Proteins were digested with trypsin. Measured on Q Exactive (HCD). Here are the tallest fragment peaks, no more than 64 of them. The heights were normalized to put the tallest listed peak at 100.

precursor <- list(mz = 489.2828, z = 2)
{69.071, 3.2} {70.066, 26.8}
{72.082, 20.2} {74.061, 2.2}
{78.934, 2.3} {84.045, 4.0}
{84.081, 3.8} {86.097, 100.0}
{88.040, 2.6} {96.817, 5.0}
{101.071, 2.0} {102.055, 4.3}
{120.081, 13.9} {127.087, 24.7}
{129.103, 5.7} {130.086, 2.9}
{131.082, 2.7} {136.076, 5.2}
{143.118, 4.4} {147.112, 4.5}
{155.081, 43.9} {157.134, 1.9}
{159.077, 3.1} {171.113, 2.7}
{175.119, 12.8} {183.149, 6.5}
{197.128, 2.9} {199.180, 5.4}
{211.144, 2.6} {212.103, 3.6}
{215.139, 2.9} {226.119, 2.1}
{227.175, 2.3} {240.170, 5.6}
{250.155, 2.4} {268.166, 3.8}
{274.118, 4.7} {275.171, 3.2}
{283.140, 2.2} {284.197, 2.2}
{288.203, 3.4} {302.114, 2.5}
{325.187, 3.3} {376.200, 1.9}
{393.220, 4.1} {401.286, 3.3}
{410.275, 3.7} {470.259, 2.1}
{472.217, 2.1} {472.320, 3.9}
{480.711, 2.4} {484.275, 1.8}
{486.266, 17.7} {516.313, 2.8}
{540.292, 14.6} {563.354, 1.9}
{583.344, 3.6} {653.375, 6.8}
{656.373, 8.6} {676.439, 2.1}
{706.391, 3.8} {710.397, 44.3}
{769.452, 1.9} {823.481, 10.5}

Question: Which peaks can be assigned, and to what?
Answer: 175.119 = y1, 393.220 = y3, 540.292 = y4, 653.375 = y5, 710.397 = y6, 823.481 = y7, 155.081 = b2, 268.166 = b3, 325.187 = b4, 376.200 = y3-NH3, 250.155 = b3-H2O, 127.087 = a2, 240.170 = a3, 143.118 = int. IG-CO, 171.113 = int. IG, 183.149 = int. PI-CO, 211.144 = int. PI, 284.197 = int. IGL, 70.066 = imm. P, 86.097 = imm. L/I, 120.081 = imm. F

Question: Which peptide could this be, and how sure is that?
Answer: GPIGLFFAR
Probability correct: 0.99
Not ruled out: n/a

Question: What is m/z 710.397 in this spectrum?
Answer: That peak, m/z 710.397, is y6: the last 6 residues (GLFFAR), charge 1+.

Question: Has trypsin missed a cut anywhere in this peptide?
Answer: None.

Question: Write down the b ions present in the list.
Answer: b2, b3 and b4.